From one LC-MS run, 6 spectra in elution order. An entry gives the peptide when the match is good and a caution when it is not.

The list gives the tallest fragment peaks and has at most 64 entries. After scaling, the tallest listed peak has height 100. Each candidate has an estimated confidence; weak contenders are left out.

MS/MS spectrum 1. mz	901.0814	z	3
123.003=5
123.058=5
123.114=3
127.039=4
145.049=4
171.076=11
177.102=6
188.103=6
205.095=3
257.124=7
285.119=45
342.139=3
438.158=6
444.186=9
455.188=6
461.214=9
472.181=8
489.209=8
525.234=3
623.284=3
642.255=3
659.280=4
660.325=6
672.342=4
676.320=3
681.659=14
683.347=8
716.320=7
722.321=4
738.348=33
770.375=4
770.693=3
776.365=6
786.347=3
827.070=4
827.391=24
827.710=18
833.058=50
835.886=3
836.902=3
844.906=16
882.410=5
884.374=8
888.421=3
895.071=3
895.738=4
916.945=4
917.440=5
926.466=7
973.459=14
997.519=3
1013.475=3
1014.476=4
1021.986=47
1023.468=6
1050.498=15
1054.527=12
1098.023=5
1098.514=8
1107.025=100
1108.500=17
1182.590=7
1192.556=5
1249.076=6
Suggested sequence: GFP[Oxidation]GNP[Oxidation]GPP[Oxidation]GSP[Oxidation]GAAGHQGAVGSP[Oxidation]GP[Oxidation]AGPR
Match confidence: 0.35
Close rivals: GFP[Oxidation]GNP[Oxidation]GPP[Oxidation]GSP[Oxidation]GAAGHQGAVGSP[Oxidation]GPAGP[Oxidation]R, 0.35
Peak assignments, assuming the first: {"683.347": "y7", "770.375": "y8", "827.391": "y9", "926.466": "y10", "997.519": "y11", "1054.527": "y12", "1182.590": "y13", "660.325": "y14²⁺", "844.906": "y19²⁺", "888.421": "y20²⁺", "916.945": "y21²⁺", "973.459": "y22²⁺", "1021.986": "y23²⁺", "1050.498": "y24²⁺", "1107.025": "y25²⁺", "1192.556": "y27²⁺", "1249.076": "y28²⁺", "833.058": "y28³⁺", "205.095": "b2", "489.209": "b5", "659.280": "b7", "1013.475": "y23-NH3²⁺", "1098.023": "y25-H2O²⁺", "1098.514": "y25-NH3²⁺", "472.181": "b5-NH3", "642.255": "b7-NH3", "177.102": "a2", "461.214": "a5", "895.071": "precursor-H2O³⁺", "171.076": "int(P[Oxidation]G)", "257.124": "int(QGA)", "285.119": "int(P[Oxidation]GN)", "342.139": "int(GNP[Oxidation]G)", "455.188": "int(P[Oxidation]GNP[Oxidation]G)", "525.234": "int(P[Oxidation]GPP[Oxidation]GS)", "917.440": "y21²⁺ isotope"}

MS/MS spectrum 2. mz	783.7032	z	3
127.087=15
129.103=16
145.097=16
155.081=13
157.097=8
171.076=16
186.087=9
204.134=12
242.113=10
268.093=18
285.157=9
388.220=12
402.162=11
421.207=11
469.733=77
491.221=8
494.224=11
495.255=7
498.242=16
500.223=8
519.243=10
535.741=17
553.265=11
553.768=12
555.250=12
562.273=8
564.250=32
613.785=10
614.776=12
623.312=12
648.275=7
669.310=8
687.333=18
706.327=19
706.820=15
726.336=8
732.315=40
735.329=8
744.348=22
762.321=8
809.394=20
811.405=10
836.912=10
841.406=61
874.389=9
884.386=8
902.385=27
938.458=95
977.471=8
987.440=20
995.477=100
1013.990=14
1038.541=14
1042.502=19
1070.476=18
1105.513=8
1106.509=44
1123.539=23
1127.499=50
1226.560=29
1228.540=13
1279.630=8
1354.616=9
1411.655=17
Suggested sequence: unassigned

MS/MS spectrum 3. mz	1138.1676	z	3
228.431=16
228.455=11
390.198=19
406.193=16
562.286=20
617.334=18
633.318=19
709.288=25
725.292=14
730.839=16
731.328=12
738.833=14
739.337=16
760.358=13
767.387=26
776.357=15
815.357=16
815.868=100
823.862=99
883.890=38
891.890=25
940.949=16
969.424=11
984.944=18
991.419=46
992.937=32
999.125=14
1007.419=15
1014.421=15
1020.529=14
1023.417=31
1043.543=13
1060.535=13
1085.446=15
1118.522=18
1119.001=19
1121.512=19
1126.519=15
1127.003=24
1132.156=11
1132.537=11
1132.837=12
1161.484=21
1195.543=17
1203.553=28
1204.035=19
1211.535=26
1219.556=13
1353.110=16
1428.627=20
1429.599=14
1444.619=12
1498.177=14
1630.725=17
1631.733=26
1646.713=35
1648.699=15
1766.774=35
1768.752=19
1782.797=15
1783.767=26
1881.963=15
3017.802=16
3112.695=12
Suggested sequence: GSEGSPGHPGQP[Oxidation]GP[Oxidation]P[Oxidation]GPPGAP[Oxidation]GP[Oxidation]C[Carbamidomethyl]C[Carbamidomethyl]GGGAAIAGVGGEK
Match confidence: 0.25
Close rivals: GSEGSPGHPGQP[Oxidation]GPP[Oxidation]GP[Oxidation]PGAP[Oxidation]GP[Oxidation]C[Carbamidomethyl]C[Carbamidomethyl]GGGAAIAGVGGEK, 0.05; GSEGSPGHPGQP[Oxidation]GP[Oxidation]PGPP[Oxidation]GAP[Oxidation]GP[Oxidation]C[Carbamidomethyl]C[Carbamidomethyl]GGGAAIAGVGGEK, 0.05
Peak assignments, assuming the first: {"390.198": "y4", "617.334": "y7", "1043.543": "y13", "738.833": "y16²⁺", "1646.713": "y18", "823.862": "y18²⁺", "984.944": "y22²⁺", "1126.519": "y25²⁺", "1211.535": "y27²⁺", "1498.177": "y33²⁺", "709.288": "b8", "991.419": "b11", "1161.484": "b13", "1444.619": "b16", "1766.774": "b20", "883.890": "b20²⁺", "815.357": "y18-NH3²⁺", "1132.156": "precursor-H2O³⁺", "739.337": "y16²⁺ isotope"}

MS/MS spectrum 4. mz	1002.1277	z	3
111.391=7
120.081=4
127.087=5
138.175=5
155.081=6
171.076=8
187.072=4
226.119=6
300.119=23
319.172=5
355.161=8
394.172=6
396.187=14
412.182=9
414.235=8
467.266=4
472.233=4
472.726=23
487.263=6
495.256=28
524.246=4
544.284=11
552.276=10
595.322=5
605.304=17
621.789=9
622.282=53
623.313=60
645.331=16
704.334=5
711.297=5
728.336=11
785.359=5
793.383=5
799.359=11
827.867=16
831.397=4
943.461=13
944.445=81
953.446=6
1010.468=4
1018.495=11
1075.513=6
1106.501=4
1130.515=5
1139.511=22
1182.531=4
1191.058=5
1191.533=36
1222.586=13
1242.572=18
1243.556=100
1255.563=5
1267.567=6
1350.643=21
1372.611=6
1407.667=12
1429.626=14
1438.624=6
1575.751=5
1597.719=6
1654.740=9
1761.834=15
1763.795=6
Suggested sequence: unidentified

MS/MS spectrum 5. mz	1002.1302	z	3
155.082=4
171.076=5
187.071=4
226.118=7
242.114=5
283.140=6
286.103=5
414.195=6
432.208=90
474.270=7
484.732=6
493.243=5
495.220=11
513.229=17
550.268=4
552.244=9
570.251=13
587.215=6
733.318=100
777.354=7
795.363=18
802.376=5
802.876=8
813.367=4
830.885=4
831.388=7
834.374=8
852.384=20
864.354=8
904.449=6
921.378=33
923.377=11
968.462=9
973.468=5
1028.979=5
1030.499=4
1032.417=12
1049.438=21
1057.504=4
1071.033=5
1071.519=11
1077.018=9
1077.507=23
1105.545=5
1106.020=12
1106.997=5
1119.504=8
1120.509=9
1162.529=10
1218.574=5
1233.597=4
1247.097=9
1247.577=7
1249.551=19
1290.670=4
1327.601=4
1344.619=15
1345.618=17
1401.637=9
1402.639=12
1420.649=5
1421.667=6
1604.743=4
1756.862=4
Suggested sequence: GETGPAGPQGPP[Oxidation]GPQGPSGLSIQGMP[Oxidation]GMP[Oxidation]GDK
Match confidence: 0.30
Peak assignments: {"432.208": "y4", "733.318": "y7", "864.354": "y8", "921.378": "y9", "1049.438": "y10", "1162.529": "y11", "1249.551": "y12", "802.376": "y16²⁺", "830.885": "y17²⁺", "187.071": "b2", "513.229": "b6", "570.251": "b7", "795.363": "b9", "852.384": "b10", "1119.504": "b13", "1344.619": "b15", "1401.637": "b16", "414.195": "y4-H2O", "1032.417": "y10-NH3", "1345.618": "y13-NH3", "1402.639": "y14-NH3", "495.220": "b6-H2O", "552.244": "b7-H2O", "777.354": "b9-H2O", "834.374": "b10-H2O", "1327.601": "b15-NH3", "155.082": "int(GP)", "171.076": "int(P[Oxidation]G)", "226.118": "int(PQ)", "242.114": "int(GPS)", "283.140": "int(GPQ)", "286.103": "int(P[Oxidation]GD)", "493.243": "int(PQGPP[Oxidation])", "587.215": "int(P[Oxidation]GMP[Oxidation]GD)", "802.876": "y16²⁺ isotope", "831.388": "y17²⁺ isotope", "1120.509": "b13 isotope"}

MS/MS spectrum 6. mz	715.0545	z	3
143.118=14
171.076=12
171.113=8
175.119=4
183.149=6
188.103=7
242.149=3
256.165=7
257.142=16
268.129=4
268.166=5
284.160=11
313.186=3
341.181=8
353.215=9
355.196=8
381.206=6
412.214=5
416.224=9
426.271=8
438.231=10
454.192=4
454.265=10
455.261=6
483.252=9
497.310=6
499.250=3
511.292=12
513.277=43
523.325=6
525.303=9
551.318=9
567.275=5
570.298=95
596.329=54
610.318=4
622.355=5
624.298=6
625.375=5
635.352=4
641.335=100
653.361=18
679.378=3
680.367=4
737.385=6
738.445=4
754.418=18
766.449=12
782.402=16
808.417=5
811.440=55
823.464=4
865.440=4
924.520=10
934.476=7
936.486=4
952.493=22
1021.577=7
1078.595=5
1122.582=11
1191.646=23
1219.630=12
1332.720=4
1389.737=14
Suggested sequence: GLP[Oxidation]GIAGALGEP[Oxidation]GPLGIAGPP[Oxidation]GAR
Match confidence: 0.75
Peak assignments: {"175.119": "y1", "416.224": "y4", "513.277": "y5", "257.142": "y5²⁺", "570.298": "y6", "641.335": "y7", "754.418": "y8", "811.440": "y9", "924.520": "y10", "1021.577": "y11", "511.292": "y11²⁺", "1078.595": "y12", "1191.646": "y13", "596.329": "y13²⁺", "171.113": "b2", "284.160": "b3", "341.181": "b4", "454.265": "b5", "525.303": "b6", "653.361": "b8", "766.449": "b9", "823.464": "b10", "1122.582": "b13", "1219.630": "b14", "1332.720": "b15", "1389.737": "b16", "635.352": "b8-H2O", "143.118": "a2", "256.165": "a3", "313.186": "a4", "426.271": "a5", "497.310": "a6", "738.445": "a9", "171.076": "int(P[Oxidation]G)", "242.149": "int(GIA)", "268.129": "int(P[Oxidation]GP)", "268.166": "int(GPL)", "355.196": "int(P[Oxidation]GIA)", "438.231": "int(P[Oxidation]GPLG)", "483.252": "int(P[Oxidation]GIAGA)", "551.318": "int(P[Oxidation]GPLGI)"}

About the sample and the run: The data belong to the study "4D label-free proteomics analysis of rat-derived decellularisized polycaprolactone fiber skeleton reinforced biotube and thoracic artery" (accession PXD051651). organism=Rattus norvegicus. The study profiles the proteins in two decellularized rat-derived scaffolds to judge their capacity to induce vascular regeneration as vascular grafts. It compares a decellularized polycaprolactone fiber skeleton reinforced biotube with decellularized thoracic artery using label-free proteomics. Decellularized scaffolds trypsin-digested; peptides separated on EASY-nLC 1000 nano-UHPLC, NSI ionization, analysed label-free (4D) on Orbitrap Exploris 480. Conditions of this sample: material: decellularized polycaprolactone fiber reinforced biotube. Digestion protease: trypsin. The experiment used HCD for fragmentation.